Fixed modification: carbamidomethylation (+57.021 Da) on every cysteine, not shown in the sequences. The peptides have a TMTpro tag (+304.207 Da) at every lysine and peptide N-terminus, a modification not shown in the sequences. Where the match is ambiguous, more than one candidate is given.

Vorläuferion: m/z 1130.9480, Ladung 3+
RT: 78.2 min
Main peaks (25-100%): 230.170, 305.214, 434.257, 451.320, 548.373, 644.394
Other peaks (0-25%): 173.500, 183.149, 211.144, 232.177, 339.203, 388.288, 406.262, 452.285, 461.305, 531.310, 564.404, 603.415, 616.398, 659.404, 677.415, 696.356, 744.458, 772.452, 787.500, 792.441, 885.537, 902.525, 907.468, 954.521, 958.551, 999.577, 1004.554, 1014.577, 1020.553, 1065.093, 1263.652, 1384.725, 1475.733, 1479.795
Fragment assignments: 434.257: b1, 548.373: y2, 305.214: intact tag, 451.320: y1, 644.394: b3, 772.452: b4, 406.262: a1, 677.415: y3, 787.500: int. PSAVK, 659.404: y3-H2O, 339.203: int. PIQ, 792.441: y4, 958.551: b12++, 1475.733: y10, 907.468: y5, 1263.652: y8, 616.398: a3, 885.537: b5, 696.356: int. PIQIED, 1014.577: b6, 531.310: b2, 183.149: int. PI-CO, 211.144: int. PI, 452.285: int. PIQI, 1020.553: y6, 954.521: y11++, 744.458: a4, 1384.725: b10, 603.415: int. AVK
Possible identities:
1. EPIQIEDPSAVKPDGWLDDEPK, probability 0.99
Mods: only the fixed ones
Protein match: Calmegin (Clgn, D3ZFS2)
Protein's organism: Rattus norvegicus
Observed mass: 3389.822 Da
Order taken from the database: D7-A10, P13-D14, G15-W16

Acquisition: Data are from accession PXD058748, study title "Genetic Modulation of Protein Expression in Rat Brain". Organism: Rattus norvegicus. The proteins were cleaved with trypsin. Data were collected with HCD fragmentation on Orbitrap Fusion.